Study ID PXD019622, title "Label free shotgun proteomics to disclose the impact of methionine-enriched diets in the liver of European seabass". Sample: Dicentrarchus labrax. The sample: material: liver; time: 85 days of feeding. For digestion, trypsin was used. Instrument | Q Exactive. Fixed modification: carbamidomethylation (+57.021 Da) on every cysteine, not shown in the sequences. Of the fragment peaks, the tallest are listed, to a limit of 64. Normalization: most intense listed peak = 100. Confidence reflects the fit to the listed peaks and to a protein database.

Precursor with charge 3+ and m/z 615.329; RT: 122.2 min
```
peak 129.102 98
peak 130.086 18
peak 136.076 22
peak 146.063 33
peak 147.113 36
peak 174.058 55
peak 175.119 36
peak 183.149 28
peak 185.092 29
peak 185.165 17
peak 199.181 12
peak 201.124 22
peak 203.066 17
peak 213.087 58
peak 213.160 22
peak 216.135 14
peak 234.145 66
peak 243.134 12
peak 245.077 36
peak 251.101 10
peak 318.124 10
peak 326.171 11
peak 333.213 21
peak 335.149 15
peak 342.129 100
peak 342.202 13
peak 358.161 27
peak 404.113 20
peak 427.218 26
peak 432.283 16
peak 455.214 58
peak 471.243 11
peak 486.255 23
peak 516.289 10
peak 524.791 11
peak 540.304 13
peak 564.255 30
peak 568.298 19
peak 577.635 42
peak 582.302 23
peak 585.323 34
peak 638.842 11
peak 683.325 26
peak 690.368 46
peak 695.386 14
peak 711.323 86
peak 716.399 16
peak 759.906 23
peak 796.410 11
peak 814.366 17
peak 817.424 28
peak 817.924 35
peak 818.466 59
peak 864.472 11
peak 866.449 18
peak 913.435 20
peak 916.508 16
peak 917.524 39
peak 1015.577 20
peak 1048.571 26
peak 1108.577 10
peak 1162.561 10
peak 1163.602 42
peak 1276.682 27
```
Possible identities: {"IPDEIIDMVKEEVVSK": "very strong"}
Modified residues: none
Elemental formula: C81H138N18O28S
Explained intensity: 59%
Bonds covered: 14 of 15
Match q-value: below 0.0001
Source protein: U6 snRNA-associated Sm-like protein LSm4 (LSM4, A0A8P4KB47)
Species: Dicentrarchus labrax
Order not shown by the fragments: none
Ions assigned:
  342.129 int. PDE
  129.102 y1-H2O
  234.145 y2
  818.466 y7
  455.214 b4
  690.368 y6
  577.635 y15^3
  1163.602 y10
  917.524 y8
  147.113 y1
  817.924 y14^2 13C
  183.149 a2
  817.424 y14^2
  1276.682 y11
  358.161 int. DEI
  1048.571 y9
  427.218 a4
  683.325 int. PDEIID
  759.906 y13^2
  486.255 int. VKEE
  582.302 y10^2
  333.213 y3
  568.298 b5
  130.086 y1-NH3
  432.283 y4
  216.135 y2-H2O
  695.386 y12^2
  342.202 int. IID
  540.304 a5
  524.791 y9^2
  796.410 b7
  638.842 y11^2
  326.171 b3
  471.243 int. DEII